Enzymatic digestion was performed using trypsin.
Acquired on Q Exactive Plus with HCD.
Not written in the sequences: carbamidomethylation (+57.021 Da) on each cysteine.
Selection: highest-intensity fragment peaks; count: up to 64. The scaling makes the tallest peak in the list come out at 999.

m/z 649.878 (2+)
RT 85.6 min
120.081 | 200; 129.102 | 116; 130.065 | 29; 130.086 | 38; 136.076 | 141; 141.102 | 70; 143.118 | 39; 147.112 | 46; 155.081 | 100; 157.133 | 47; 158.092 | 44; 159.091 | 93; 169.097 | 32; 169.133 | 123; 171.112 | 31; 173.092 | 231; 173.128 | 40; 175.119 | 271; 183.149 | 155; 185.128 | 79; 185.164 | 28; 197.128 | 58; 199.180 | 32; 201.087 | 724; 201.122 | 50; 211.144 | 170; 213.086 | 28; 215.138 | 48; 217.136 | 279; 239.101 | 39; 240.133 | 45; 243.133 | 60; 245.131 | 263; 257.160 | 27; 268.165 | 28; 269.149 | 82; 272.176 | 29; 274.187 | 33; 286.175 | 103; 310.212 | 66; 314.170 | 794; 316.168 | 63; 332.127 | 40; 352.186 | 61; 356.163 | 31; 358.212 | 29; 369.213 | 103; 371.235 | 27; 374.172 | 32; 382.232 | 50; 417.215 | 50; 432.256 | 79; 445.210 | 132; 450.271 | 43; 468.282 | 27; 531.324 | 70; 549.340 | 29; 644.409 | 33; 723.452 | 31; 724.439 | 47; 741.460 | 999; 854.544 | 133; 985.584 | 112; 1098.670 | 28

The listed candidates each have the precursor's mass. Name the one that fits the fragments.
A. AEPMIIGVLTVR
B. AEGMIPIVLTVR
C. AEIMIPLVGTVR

Answer: C (AEIMIPLVGTVR). Matched b and y ions: 5 for A, 4 for B and 13 for C.

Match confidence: 0.99
Identified fragments: 158.09 is y(1)-NH3, 173.09 is a(2), 173.13 is int. TV-CO, 175.12 is y(1), 183.15 is int. IP-CO, 201.09 is b(2), 201.12 is int. TV, 211.14 is int. IP, 215.14 is int. EI-CO, 217.14 is int. IM-CO, 243.13 is int. EI, 245.13 is int. IM, 257.16 is y(2)-NH3, 274.19 is y(2), 286.18 is a(3), 310.21 is int. PLV, 314.17 is b(3), 356.16 is int. EIM-H2O, 358.21 is int. IMI, 371.24 is y(7) 2+, 374.17 is int. EIM, 417.22 is a(4), 432.26 is y(4), 445.21 is b(4), 468.28 is int. PLVGT, 531.32 is y(5), 644.41 is y(6), 723.45 is y(7)-H2O, 724.44 is y(7)-NH3, 741.46 is y(7), 854.54 is y(8), 985.58 is y(9), 1098.67 is y(10)